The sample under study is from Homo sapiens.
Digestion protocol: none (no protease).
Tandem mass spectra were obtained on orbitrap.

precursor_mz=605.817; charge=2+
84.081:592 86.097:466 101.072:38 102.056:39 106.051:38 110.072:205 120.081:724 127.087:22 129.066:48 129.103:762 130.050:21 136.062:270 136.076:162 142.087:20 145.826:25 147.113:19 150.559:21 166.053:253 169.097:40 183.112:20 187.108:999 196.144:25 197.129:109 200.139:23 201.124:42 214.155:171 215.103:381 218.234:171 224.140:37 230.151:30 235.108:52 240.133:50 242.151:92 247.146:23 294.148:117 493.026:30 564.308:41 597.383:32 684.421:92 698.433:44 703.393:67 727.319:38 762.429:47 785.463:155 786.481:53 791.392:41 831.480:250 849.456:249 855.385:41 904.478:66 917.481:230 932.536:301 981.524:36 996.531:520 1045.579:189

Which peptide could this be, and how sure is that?
DVFSARIQKM[Oxidation], 98%

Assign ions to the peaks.
m/z 166.053: y1
m/z 294.148: y2
m/z 762.429: y6
m/z 849.456: y7
m/z 996.531: y8
m/z 215.103: b2
m/z 917.481: b8
m/z 1045.579: b9
m/z 102.056: y1-CH4SO
m/z 230.151: y2-CH4SO
m/z 698.433: y6-CH4SO
m/z 785.463: y7-CH4SO
m/z 932.536: y8-CH4SO
m/z 187.108: a2
m/z 214.155: internal-IQ-CO
m/z 235.108: internal-FS
m/z 242.151: internal-IQ
m/z 247.146: internal-VF
m/z 84.081: imm(K-NH3)
m/z 86.097: imm(L/I)
m/z 101.072: imm(Q)
m/z 120.081: imm(F)

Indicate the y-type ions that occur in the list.
y1, y2, y6, y7 and y8.